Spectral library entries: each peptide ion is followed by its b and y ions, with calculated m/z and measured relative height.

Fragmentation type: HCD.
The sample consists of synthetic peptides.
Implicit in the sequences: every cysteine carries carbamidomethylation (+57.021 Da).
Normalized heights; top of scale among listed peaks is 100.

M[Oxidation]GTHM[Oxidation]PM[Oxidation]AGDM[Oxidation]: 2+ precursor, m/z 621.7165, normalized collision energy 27
> 166.0532 100 y1
> 281.0802 50 y2
> 338.1017 43 y3
> 409.1388 49 y4
> 417.6508 14 b7(2+)
> 443.1707 11 b4
> 539.1935 59 b10(2+)
> 590.2061 72 b5
> 653.2269 25 y6
> 834.2943 31 b7
> 905.3314 39 b8
> 962.3528 25 b9
> 1077.3798 48 b10

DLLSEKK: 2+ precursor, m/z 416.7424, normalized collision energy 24
> 147.1128 18 y1
> 229.1183 43 b2
> 275.2078 20 y2
> 302.6869 8 y5(2+)
> 342.2024 4 b3
> 359.2289 24 y6(2+)
> 404.2504 5 y3
> 491.2824 53 y4
> 558.2770 2 b5
> 604.3665 100 y5
> 717.4505 3 y6

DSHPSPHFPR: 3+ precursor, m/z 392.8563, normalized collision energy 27
> 175.1190 15 y1
> 203.0663 4 b2
> 210.1237 2 y3(2+)
> 272.1717 47 y2
> 278.6532 29 y4(2+)
> 327.1795 100 y5(2+)
> 340.1252 23 b3
> 370.6956 17 y6(2+)
> 379.6645 15 b7(2+)
> 453.1987 1 b8(2+)
> 487.7514 10 y8(2+)
> 524.2100 14 b5
> 556.2991 24 y4
> 621.2627 3 b6
> 653.3518 41 y5
> 740.3839 15 y6
> 758.3217 5 b7
> 837.4366 8 y7

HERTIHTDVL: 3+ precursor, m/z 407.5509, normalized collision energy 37
> 132.1019 71 y1
> 212.1086 5 b3(2+)
> 231.1703 5 y2
> 262.6324 13 b4(2+)
> 267.1088 21 b2
> 319.1745 20 b5(2+)
> 387.7039 100 b6(2+)
> 423.2099 10 b3
> 438.2278 14 b7(2+)
> 495.7412 71 b8(2+)
> 524.2576 34 b4
> 637.3416 91 b5
> 774.4006 13 b6
> 990.4752 4 b8